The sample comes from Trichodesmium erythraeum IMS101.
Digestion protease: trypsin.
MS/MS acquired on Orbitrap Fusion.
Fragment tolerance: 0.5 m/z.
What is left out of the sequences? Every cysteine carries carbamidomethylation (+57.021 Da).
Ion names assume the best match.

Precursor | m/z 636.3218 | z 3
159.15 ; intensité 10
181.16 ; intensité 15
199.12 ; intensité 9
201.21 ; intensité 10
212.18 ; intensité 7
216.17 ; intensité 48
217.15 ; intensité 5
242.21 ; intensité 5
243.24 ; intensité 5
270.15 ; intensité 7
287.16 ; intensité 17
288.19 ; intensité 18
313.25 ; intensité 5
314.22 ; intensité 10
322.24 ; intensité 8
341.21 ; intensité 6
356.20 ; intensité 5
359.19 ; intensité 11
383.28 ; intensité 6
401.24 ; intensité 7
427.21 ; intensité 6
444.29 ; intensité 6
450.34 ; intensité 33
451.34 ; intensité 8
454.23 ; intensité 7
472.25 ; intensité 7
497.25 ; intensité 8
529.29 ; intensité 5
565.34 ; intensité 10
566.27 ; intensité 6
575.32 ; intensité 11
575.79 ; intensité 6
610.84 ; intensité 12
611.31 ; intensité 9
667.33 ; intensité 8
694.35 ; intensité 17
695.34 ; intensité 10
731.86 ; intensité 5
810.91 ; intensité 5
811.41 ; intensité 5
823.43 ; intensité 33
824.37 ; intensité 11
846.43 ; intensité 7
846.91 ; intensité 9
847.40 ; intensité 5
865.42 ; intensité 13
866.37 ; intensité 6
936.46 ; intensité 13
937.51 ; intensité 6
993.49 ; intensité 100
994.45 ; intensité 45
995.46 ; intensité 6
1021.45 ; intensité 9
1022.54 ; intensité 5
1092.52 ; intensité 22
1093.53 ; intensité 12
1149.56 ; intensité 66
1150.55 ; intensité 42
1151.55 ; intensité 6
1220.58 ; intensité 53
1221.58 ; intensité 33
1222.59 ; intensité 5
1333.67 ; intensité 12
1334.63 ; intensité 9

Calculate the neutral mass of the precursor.
From (m/z − 1.00728) × 3 we get 1905.944 Da.

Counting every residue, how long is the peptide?
The peptide is 18 residues long.

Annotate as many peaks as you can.
199.12 [b2-NH3], 216.17 [b2], 270.15 [b3-NH3], 287.16 [b3], 356.20 [b4-H2O], 359.19 [y9-H2O 3+ or y9-NH3 3+], 427.21 [b5-H2O], 450.34 [y3], 451.34 [y3 13C], 497.25 [y8 2+], 565.34 [y4], 575.32 [y10 2+], 610.84 [y11 2+], 667.33 [y12 2+], 694.35 [y5], 731.86 [y13 2+], 810.91 [y15 2+], 823.43 [y6], 824.37 [y6 13C], 846.91 [y16 2+], 936.46 [y7], 937.51 [y7 13C], 993.49 [y8], 994.45 [y8 13C], 1092.52 [y9], 1093.53 [y9 13C], 1149.56 [y10], 1150.55 [y10 13C], 1220.58 [y11], 1221.58 [y11 13C], 1333.67 [y12], 1334.63 [y12 13C]

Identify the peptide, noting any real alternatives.
* SQASAELAGVGLEEDFRK, very high

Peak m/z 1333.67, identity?
The peak at m/z 1333.67 belongs to y12, i.e. the last 12 residues (LAGVGLEEDFRK), charge 1+.

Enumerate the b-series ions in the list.
b2 and b3.

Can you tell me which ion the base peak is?
The ion at m/z 993.49 is y8, corresponding to the last 8 residues (GLEEDFRK), charge 1+.

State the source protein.
Phage shock protein A, PspA (Tery_4081, Q10XD4), residues 182 to 199.